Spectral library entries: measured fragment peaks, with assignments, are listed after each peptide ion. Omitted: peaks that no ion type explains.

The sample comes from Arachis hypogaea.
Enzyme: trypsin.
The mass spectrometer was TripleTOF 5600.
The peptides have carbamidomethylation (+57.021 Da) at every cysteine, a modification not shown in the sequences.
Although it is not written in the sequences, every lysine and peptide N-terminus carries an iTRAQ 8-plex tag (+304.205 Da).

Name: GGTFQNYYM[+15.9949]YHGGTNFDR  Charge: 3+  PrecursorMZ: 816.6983
110.071 ; intensité 278 imm H
136.075 ; intensité 1000 imm Y
175.122 ; intensité 322 y1
520.294 ; intensité 312 b3
667.372 ; intensité 166 b4
709.329 ; intensité 184 y6
795.440 ; intensité 166 b5
903.407 ; intensité 298 y8
909.487 ; intensité 461 b6
1066.489 ; intensité 228 y9
1072.532 ; intensité 213 b7
Est. probability: 99%

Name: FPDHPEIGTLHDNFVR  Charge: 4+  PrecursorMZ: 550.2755
110.071 ; intensité 1000 imm H
158.094 ; intensité 133 y1-17
175.119 ; intensité 390 y1
305.211 ; intensité 151 tag ion
401.211 ; intensité 139 b4(2+)
424.289 ; intensité 90 a1
452.276 ; intensité 531 b1
518.269 ; intensité 126 y4-17
535.290 ; intensité 280 y4
586.315 ; intensité 117 y10(2+)
650.324 ; intensité 609 y5
664.356 ; intensité 386 b3
787.387 ; intensité 182 y6
1099.559 ; intensité 202 p(2+)
1197.630 ; intensité 114 b8
1397.701 ; intensité 189 y12
Est. probability: 99%

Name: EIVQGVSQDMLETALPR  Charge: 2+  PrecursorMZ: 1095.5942
175.122 ; intensité 198 y1
272.170 ; intensité 380 y2
331.127 ; intensité 152 int. SQD
434.251 ; intensité 882 b1
519.335 ; intensité 266 a2
547.349 ; intensité 380 b2
557.339 ; intensité 378 y5
618.402 ; intensité 200 a3
646.417 ; intensité 496 b3
774.469 ; intensité 390 b4
831.492 ; intensité 455 b5
930.523 ; intensité 1000 y8
1087.080 ; intensité 415 p-17(2+)
1260.602 ; intensité 440 y11
1260.695 ; intensité 275 b9
1416.723 ; intensité 574 y13
Est. probability: 99%

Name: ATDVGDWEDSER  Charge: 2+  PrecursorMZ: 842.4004
158.091 ; intensité 407 y1-17
175.117 ; intensité 816 y1
305.214 ; intensité 818 tag ion
376.254 ; intensité 703 b1
391.197 ; intensité 1000 y3
506.229 ; intensité 730 y4
592.321 ; intensité 643 b3
821.351 ; intensité 889 y6
863.435 ; intensité 559 b6
1092.467 ; intensité 821 y9
1308.527 ; intensité 755 y11
1380.646 ; intensité 634 b10
Est. probability: 99%

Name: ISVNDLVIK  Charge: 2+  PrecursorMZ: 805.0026
390.299 ; intensité 208 a1
418.294 ; intensité 1000 b1
451.318 ; intensité 616 y1
564.396 ; intensité 355 y2
776.547 ; intensité 176 y4
796.006 ; intensité 128 p-18(2+)
833.470 ; intensité 194 b5
946.547 ; intensité 225 b6
1005.638 ; intensité 160 y6
1045.631 ; intensité 338 b7
1158.726 ; intensité 209 b8
1191.711 ; intensité 445 y8
Est. probability: 99%